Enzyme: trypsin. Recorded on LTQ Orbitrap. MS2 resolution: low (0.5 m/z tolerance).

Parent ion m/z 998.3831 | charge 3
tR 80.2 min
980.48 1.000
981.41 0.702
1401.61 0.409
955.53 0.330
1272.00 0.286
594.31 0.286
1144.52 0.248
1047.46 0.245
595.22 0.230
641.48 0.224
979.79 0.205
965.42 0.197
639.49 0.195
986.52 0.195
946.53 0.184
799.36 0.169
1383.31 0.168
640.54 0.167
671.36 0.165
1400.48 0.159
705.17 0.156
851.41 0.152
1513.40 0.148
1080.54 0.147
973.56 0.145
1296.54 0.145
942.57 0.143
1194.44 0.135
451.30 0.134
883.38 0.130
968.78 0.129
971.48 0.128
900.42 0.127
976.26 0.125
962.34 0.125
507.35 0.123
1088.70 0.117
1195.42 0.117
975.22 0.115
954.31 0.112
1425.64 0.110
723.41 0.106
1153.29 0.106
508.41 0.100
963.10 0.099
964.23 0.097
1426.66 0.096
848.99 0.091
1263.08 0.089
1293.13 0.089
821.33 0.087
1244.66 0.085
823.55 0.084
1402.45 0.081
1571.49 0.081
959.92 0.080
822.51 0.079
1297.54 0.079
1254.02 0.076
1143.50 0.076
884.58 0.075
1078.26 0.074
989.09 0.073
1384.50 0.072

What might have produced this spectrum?
- EVYNSNNC[Carbamidomethyl]EC[Carbamidomethyl]DQGNDFTFQGYSC[Carbamidomethyl]GK (prob. 99%)

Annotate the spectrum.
{"y4": 451.30, "y6": 671.36, "y7": 799.36, "y8": 946.53, "y9": 1047.46, "y10": 1194.44, "y16++": 942.57, "y21++": 1244.66, "y23++": 1383.31, "b7": 821.33, "b15++": 900.42, "b21++": 1272.00, "b21-H2O++": 1263.08, "y10 M+1": 1195.42}

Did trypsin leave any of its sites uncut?
Zero.